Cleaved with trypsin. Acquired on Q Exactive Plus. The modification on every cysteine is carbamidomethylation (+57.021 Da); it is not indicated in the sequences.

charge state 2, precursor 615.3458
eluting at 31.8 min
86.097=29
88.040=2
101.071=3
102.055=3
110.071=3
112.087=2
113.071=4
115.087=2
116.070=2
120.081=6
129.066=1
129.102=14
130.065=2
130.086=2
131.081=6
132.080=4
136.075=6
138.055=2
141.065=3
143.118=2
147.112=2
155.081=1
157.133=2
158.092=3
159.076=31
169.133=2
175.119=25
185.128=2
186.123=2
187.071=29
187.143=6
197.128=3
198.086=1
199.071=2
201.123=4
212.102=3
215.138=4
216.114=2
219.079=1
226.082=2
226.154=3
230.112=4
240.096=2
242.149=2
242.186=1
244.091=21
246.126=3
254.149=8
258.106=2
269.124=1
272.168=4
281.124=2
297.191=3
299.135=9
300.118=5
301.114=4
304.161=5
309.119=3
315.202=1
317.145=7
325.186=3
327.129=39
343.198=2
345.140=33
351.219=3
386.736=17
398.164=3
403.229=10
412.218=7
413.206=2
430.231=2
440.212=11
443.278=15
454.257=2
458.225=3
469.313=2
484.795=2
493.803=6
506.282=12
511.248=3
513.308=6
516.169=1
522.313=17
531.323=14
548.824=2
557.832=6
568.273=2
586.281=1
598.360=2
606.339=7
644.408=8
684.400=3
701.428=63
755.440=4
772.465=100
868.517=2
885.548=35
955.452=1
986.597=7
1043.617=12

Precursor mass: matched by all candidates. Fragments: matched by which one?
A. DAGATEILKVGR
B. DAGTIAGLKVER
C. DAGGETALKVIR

(B)

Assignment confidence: high
Labelled peaks:
86.097 → imm. L/I
88.040 → a1
101.071 → AG-CO internal
102.055 → imm. E
112.087 → imm. R-NH3
129.066 → AG internal
157.133 → IA-CO internal
158.092 → y1-NH3
159.076 → a2
175.119 → y1
185.128 → IA internal
187.071 → b2
187.143 → TI-CO internal
197.128 → TI-H2O internal
212.102 → AGT-H2O internal
215.138 → TI internal
226.082 → b3-H2O
230.112 → AGT internal
242.149 → IAG internal
242.186 → LK internal
244.091 → b3
304.161 → y2
317.145 → a4
327.129 → b4-H2O
343.198 → AGTI internal
345.140 → b4
351.219 → y6^2
386.736 → y7^2
403.229 → y3
430.231 → a5
440.212 → b5-H2O
443.278 → y8^2
458.225 → b5
484.795 → y9-H2O^2
493.803 → y9^2
511.248 → b6-H2O
513.308 → y4-H2O
522.313 → y10^2
531.323 → y4
548.824 → y11-H2O^2
557.832 → y11^2
568.273 → b7-H2O
586.281 → b7
606.339 → precursor-H2O^2
644.408 → y5
684.400 → y6-NH3
701.428 → y6
755.440 → y7-NH3
772.465 → y7
868.517 → y8-NH3
885.548 → y8
986.597 → y9
1043.617 → y10